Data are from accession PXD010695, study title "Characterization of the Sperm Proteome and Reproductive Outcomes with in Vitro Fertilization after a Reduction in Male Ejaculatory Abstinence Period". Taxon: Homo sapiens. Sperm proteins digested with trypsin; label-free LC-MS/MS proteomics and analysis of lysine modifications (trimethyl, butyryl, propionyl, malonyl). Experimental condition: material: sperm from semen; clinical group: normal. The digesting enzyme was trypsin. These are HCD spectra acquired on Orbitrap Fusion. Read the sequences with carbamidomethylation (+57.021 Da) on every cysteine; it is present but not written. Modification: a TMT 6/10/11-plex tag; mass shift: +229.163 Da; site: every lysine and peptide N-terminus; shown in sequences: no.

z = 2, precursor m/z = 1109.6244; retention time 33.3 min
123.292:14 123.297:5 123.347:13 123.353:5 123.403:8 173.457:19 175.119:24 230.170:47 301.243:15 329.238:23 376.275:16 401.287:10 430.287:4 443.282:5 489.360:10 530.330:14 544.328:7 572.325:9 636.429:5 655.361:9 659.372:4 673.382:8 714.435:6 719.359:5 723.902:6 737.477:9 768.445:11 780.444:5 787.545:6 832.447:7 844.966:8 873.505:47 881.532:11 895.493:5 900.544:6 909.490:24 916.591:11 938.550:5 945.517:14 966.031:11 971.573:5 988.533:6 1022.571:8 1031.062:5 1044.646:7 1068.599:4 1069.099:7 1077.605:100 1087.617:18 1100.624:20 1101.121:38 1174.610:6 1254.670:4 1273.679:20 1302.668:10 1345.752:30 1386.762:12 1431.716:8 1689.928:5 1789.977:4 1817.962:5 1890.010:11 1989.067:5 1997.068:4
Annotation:
175.12 y1
230.17 whole tag
301.24 a1
329.24 b1
401.29 y3
430.29 b2
530.33 y4
659.37 y5
673.38 b7++
723.90 b8++
780.44 b9++
787.55 b3
844.97 b10++
873.51 y7
909.49 b11++
916.59 b4
945.52 y13++
966.03 b12++
988.53 y8
1022.57 b13++
1044.65 b5
1100.62 precursor-H2O++
1101.12 precursor-NH3++
1174.61 y9
1302.67 y10
1345.75 b7
1431.72 y11
1789.98 a11
1817.96 b11
1890.01 y13
Possible identities:
1. VTKEQWDTIEELIR: 0.99
Modified residues: only the fixed ones
Formula: C94[13C]8H166N22[15N]2O30
Cleavages seen: 13 of 13
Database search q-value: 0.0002
Protein match: 2,4-dienoyl-CoA reductase [(3E)-enoyl-CoA-producing], mitochondrial (DECR1, Q16698)
Protein positions: 317-330